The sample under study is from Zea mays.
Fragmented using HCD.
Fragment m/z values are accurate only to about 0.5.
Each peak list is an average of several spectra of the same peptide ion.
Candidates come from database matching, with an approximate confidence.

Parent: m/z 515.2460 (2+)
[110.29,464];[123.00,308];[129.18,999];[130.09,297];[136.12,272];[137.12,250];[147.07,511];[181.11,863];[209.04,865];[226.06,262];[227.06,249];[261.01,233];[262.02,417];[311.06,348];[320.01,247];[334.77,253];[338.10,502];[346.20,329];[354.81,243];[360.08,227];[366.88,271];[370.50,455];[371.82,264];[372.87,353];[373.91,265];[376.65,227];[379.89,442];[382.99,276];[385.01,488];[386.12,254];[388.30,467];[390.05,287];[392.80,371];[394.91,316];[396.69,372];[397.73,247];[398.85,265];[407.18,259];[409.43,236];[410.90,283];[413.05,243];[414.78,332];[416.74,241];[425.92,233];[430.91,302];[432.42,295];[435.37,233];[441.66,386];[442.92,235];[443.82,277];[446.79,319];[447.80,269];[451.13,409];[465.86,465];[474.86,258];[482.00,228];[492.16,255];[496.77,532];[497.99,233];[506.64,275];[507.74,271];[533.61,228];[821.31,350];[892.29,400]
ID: HAELSTEDK [high, 99%]
PTMs: none; Intensity explained: 24%
Fragment ions: 147.07 is y1 +K | 262.02 is y2 +D | 492.16 is y4 +TE | 821.31 is y7 +ELS | 892.29 is y8 +A | 446.79 is y8++ | 209.04 is b2 +HA | 338.10 is b3 +E | 451.13 is b4 +L | 226.06 is b4++ | 181.11 is a2